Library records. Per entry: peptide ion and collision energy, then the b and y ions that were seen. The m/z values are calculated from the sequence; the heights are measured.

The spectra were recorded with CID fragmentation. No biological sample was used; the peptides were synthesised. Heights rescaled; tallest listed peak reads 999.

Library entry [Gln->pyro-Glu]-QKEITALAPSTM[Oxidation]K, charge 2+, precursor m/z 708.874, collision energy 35
240.134	70	b2
294.148	120	y2
369.177	80	b3
395.196	160	y3
417.723	10	y8++
468.263	20	b9++
482.261	230	b4
511.779	10	b10++
562.303	40	b11++
579.281	999	y5
583.309	100	b5
635.821	20	b12++
650.318	779	y6
653.358	20	y12++
654.346	150	b6
763.402	290	y7
767.430	310	b7
834.439	320	y8
838.467	400	b8
935.487	529	y9
1022.552	20	b10
1048.571	80	y10
1123.599	30	b11
1177.613	50	y11
1270.635	40	b12

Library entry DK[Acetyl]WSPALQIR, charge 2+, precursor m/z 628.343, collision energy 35
286.140	310	b2
288.203	90	y2
328.656	30	b5++
416.262	180	y3
472.219	300	b3
485.777	20	y8++
529.346	80	y4
541.287	140	b9++
559.251	270	b4
570.830	40	y9++
600.383	100	y5
656.304	10	b5
697.436	689	y6
727.341	30	b6
784.468	689	y7
840.425	100	b7
968.484	80	b8
970.547	999	y8
1081.568	80	b9

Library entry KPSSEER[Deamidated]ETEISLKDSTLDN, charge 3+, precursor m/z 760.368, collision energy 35
248.088	60	y2
361.172	30	y3
462.219	50	y4
549.251	10	y5
553.290	20	y10++
587.765	70	b10++
644.307	140	b11++
658.304	10	b6
664.278	50	y6
668.336	10	y12++
687.823	130	b12++
732.857	10	y13++
744.365	90	b13++
792.373	170	y7
808.412	80	b14++
865.926	60	b15++
905.457	80	y8
909.442	280	b16++
944.432	10	b8
959.966	290	b17++
992.490	150	y9
1016.508	999	b18++
1045.480	10	b9
1074.021	909	b19++
1076.000	30	y19++
1105.573	40	y10
1174.522	30	b10
1287.606	20	b11
1487.722	20	b13

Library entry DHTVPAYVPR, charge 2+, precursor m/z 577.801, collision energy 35
253.093	180	b2
272.172	20	y2
354.141	90	b3
371.240	20	y3
453.209	200	b4
520.288	60	y9++
534.303	10	y4
550.262	10	b5
605.341	10	y5
702.393	999	y6
801.462	190	y7
883.431	20	b8
902.509	210	y8

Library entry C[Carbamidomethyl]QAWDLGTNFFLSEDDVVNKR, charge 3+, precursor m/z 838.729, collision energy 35
289.096	60	b2
360.134	90	b3
365.714	20	y6++
516.325	10	y4
531.265	20	y9++
546.213	30	b4
615.394	30	y5
661.240	50	b5
730.421	40	y6
734.875	30	y12++
774.324	70	b6
791.897	60	y13++
831.345	10	b7
845.448	20	y7
870.931	460	y15++
927.473	350	y16++
932.393	20	b8
974.490	30	y8
984.987	599	y17++
1061.522	60	y9
1078.026	749	y18++
1113.545	999	y19++
1170.534	10	b20++
1174.606	20	y10
1177.574	10	y20++
1193.504	10	b10
1321.675	10	y11

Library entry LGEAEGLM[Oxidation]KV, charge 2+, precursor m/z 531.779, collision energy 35
171.113	170	b2
246.181	320	y2
282.165	20	y5++
300.155	280	b3
346.686	40	y6++
371.193	320	b4
382.205	30	y7++
393.217	350	y3
446.726	270	y8++
473.239	559	b9++
475.237	70	y9++
500.235	739	b5
506.301	120	y4
557.257	80	b6
563.322	999	y5
670.341	200	b7
692.365	719	y6
763.402	679	y7
817.376	629	b8
892.444	260	y8
945.471	120	b9
949.466	370	y9

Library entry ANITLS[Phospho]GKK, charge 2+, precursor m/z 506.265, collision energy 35
147.113	40	y1
186.087	769	b2
250.117	20	y4++
275.208	40	y2
299.171	390	b3
306.659	70	y5++
332.229	200	y3
357.183	70	y6++
400.219	280	b4
413.725	430	y7++
433.213	90	b8++
470.747	180	y8++
499.228	380	y4
513.303	70	b5
612.312	320	y5
680.302	40	b6
713.359	999	y6
737.323	20	b7
826.443	529	y7
865.418	130	b8